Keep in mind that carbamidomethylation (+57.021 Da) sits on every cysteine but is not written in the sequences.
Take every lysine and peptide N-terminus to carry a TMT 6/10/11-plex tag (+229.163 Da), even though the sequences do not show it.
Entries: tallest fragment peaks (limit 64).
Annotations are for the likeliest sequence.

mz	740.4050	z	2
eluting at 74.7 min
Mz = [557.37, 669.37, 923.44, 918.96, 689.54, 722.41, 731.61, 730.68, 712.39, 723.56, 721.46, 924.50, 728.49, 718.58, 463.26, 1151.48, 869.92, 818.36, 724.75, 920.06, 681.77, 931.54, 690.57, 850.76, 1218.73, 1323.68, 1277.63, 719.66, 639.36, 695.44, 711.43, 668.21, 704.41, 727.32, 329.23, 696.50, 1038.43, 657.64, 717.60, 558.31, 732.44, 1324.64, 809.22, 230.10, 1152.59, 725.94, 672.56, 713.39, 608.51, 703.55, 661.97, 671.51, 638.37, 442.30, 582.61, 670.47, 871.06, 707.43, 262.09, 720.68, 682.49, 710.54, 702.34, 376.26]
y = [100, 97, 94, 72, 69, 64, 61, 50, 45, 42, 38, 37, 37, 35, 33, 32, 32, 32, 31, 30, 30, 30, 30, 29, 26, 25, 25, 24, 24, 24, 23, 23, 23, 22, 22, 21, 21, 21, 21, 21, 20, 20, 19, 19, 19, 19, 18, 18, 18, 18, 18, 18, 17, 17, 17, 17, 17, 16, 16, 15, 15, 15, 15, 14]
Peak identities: 262.09 [y2 +SR] | 809.22 [y7] | 923.44 [y8 +N] | 1038.43 [y9 +D] | 1151.48 [y10 +I] | 329.23 [b1 +V] | 442.30 [b2 +I] | 557.37 [b3 +D] | 671.51 [b4 +N] | 818.36 [b5 +F] | 931.54 [b6 +I] | 1218.73 [b9 +GTE] | 731.61 [p-H2O 2+] | 558.31 [b3 M+1] | 924.50 [y8 M+1] | 1152.59 [y10 M+1]
Best match: VIDNFIGTESR, 99%
Modifications: only the fixed ones; Elemental formula: C62[13C]4H107N16[15N]O21; Theoretical neutral mass: 1478.7932 Da; Bond coverage: 7 of 10; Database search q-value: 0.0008; Observed mass: 1478.795 Da

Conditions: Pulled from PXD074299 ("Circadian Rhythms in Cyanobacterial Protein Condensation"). Sampled organism(s): Synechococcus elongatus PCC 7942 = FACHB-805. Sample conditions: strain: PCC 7942; time: dawn; extract: insoluble pellet fraction. The digest was prepared with trypsin. Data were collected with CID fragmentation on Orbitrap Fusion Lumos. The fragment scans are low resolution (about ±0.5 m/z).